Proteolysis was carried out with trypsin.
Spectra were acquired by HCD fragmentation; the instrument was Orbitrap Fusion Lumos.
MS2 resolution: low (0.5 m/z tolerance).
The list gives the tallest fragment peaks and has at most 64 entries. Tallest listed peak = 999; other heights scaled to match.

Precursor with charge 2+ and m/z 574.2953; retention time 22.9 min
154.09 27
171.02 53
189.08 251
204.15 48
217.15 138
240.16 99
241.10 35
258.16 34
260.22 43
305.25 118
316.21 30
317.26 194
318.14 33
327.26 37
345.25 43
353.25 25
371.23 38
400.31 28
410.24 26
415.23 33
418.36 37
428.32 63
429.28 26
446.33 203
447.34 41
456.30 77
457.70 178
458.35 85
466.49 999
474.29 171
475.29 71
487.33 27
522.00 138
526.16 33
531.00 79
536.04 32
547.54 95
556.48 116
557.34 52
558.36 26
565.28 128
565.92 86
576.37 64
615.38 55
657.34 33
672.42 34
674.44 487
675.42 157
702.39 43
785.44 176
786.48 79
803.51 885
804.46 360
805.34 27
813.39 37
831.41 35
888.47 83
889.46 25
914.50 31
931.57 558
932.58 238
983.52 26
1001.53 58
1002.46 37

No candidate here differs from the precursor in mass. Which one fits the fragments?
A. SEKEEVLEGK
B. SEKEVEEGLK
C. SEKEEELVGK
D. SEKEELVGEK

Chosen: B (SEKEVEEGLK). Totals of matched b and y ions: 12 for A, 15 for B, 10 for C and 9 for D.

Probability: 0.99
Identified fragments: 466.49 -> y8++, 803.51 -> y7, 931.57 -> y8, 674.44 -> y6, 804.46 -> y7 isotope, 189.08 -> a2, 932.58 -> y8 isotope, 446.33 -> y4, 317.26 -> y3 or a3, 785.44 -> y7-H2O, 474.29 -> b4, 675.42 -> y6 isotope, 217.15 -> b2, 522.00 -> y9-H2O++, 565.28 -> precursor-H2O++, 888.47 -> b8, 456.30 -> b4-H2O, 475.29 -> b4 isotope, 428.32 -> y4-H2O, 1001.53 -> b9, 702.39 -> b6, 260.22 -> y2, 345.25 -> b3, 447.34 -> y4 isotope, 1002.46 -> b9 isotope, 327.26 -> b3-H2O, 813.39 -> b7-H2O, 831.41 -> b7, 657.34 -> y6-NH3, 914.50 -> y8-NH3, 983.52 -> b9-H2O, 889.46 -> b8 isotope